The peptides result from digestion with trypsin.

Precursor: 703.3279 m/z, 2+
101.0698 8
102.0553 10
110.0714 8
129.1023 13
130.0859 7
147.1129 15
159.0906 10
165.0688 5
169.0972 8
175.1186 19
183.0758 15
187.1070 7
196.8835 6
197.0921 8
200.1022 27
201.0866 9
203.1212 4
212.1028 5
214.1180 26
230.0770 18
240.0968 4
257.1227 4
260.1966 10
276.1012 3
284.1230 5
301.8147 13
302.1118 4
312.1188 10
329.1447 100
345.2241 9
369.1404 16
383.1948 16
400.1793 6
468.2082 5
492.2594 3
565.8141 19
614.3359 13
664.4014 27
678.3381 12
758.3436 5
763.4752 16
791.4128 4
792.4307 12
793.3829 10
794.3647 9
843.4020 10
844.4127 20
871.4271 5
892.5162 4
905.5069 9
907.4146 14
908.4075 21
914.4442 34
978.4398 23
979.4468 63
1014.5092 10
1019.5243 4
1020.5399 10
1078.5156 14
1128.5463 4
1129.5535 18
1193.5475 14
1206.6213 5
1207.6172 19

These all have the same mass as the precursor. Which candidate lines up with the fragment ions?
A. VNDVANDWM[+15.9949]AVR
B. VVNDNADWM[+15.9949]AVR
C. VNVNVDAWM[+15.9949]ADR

A, sequence VNDVANDWM[+15.9949]AVR. Matches (b and y ions) = 8 for A, 5 for B and 3 for C.

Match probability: 0.99
What each peak is:
159.0906	imm W
175.1186	y1
197.0921	b2-NH3
214.1180	b2
312.1188	b3-NH3
329.1447	b3
345.2241	y3
400.1793	internal-NDVA
492.2594	y4
614.3359	y5-CH4SO
678.3381	y5
907.4146	y7
914.4442	y8-CH4SO
978.4398	y8
1128.5463	y10-CH4SO